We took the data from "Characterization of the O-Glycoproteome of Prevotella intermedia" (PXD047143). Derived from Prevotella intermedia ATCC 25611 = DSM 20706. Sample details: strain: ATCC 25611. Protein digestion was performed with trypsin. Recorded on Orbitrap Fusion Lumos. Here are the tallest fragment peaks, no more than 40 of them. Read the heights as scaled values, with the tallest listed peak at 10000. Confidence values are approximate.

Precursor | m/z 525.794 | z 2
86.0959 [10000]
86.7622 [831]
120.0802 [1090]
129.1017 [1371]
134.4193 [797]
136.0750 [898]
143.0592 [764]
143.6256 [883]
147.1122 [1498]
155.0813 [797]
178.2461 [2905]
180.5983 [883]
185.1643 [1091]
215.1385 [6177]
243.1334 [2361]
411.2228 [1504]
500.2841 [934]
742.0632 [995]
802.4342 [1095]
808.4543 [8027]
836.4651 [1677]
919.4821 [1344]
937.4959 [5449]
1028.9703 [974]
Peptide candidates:
  IEGNLLTYK, 0.98
PTMs: none
Calculated monoisotopic mass: 1049.5757 Da
Observed mass: 1049.573 Da
Marked peaks: {"imm(L/I)": 86.0959, "y1-H2O": 129.1017, "imm(Y)": 136.0750, "y1": 147.1122, "a2": 215.1385, "b2": 243.1334, "y3": 411.2228, "y7": 808.4543, "y8-H2O": 919.4821, "y8": 937.4959}